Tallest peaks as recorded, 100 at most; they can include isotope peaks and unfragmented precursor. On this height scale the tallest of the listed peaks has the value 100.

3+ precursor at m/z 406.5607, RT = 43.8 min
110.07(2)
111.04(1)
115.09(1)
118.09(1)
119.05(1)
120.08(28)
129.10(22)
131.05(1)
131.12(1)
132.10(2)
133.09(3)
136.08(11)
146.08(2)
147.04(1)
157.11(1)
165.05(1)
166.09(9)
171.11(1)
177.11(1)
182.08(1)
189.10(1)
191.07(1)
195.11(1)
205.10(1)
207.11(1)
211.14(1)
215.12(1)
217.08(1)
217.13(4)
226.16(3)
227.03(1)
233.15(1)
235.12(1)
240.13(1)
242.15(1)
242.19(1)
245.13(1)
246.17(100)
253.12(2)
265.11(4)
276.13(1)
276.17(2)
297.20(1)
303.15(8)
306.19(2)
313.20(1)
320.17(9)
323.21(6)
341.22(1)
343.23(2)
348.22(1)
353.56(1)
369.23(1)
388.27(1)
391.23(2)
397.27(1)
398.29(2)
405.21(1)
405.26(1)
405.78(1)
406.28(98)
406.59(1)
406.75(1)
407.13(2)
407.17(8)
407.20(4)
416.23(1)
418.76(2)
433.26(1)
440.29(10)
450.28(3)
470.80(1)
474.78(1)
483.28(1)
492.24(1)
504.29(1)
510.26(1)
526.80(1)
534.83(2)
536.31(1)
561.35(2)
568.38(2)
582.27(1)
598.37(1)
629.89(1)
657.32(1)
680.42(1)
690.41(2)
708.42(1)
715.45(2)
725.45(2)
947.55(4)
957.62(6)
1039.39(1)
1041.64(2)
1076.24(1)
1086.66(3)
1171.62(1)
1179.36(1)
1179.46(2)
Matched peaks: y1 +F = 166.09; y2 +S = 253.12; y4 +KE = 510.26; y5 +F = 657.32; b2 +YR = 320.17; b3 +I = 433.26; b3++ = 217.13; b4 +K = 561.35; b5 +F = 708.42; b6++ +K = 418.76; b7++ +E = 483.28; b8++ +S = 526.80; y4-H2O = 492.24; b2-NH3 = 303.15; b3-NH3 = 416.23; b5-H2O = 690.41; b7-H2O = 947.55; a5 = 680.42; int(RIK) = 398.29; int(FKE) = 405.21; imm(F) = 120.08; imm(Y) = 136.08
Matches:
- YRIKFKESF 0.99
Molecular formula: C59H88N14O14
Mass error: -0.1 ppm
Share of listed intensity explained: 21%
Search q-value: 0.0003
Protein: Cytochrome c oxidase subunit 4 isoform 1, mitochondrial (COX4I1, P13073)
Location: 82-90

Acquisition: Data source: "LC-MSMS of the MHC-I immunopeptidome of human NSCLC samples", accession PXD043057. The sample was obtained from Homo sapiens. Sample conditions: material: lung tumor tissue; clinical group: non-small cell lung carcinoma; extract: MHC class I immunoprecipitation (W6/32), eluted peptides. Keep in mind that nobody digested this sample with a protease before measuring it. The instrument was orbitrap.